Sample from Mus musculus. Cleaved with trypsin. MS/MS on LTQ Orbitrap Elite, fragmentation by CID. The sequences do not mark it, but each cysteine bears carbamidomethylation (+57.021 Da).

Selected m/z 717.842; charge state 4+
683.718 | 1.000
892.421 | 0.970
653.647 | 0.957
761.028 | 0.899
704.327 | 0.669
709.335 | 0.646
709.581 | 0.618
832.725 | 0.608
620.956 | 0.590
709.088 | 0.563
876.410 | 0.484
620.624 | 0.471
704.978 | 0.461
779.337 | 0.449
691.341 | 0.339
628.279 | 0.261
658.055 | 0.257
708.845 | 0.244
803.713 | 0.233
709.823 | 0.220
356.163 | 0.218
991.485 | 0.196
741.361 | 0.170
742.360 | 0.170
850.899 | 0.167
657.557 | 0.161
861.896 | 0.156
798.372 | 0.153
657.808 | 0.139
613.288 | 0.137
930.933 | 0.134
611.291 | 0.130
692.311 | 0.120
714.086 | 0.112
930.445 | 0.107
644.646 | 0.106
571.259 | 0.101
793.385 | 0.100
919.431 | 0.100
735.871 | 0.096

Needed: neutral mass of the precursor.
2867.339 Da, calculated as (m/z − 1.00728) × 4.

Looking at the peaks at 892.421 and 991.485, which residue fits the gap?
Spacing 99.064 -> valine (V), residue mass 99.068.

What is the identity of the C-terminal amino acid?
R, arginine.

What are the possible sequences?
#1 QLMSQGLSWHDDLTQHVISQEMER 0.99

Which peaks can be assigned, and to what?
ion	m/z
y7	892.42
y19+++	761.03
y17+++	704.33
y21+++	832.73
y22+++	876.41
y6	779.34
b6-NH3	628.28
y22++++ 13C2	658.06
y20+++	803.71
b3-NH3	356.16
y8	991.49
b7-NH3	741.36
y14++	850.90
y22++++	657.56
b15-H2O++	861.90
b14-NH3++	798.37
y22++++ 13C	657.81
y15+++	613.29
b16-NH3++	930.93
y5	692.31
b5-NH3	571.26
y13++	793.39
y15++	919.43
y12++	735.87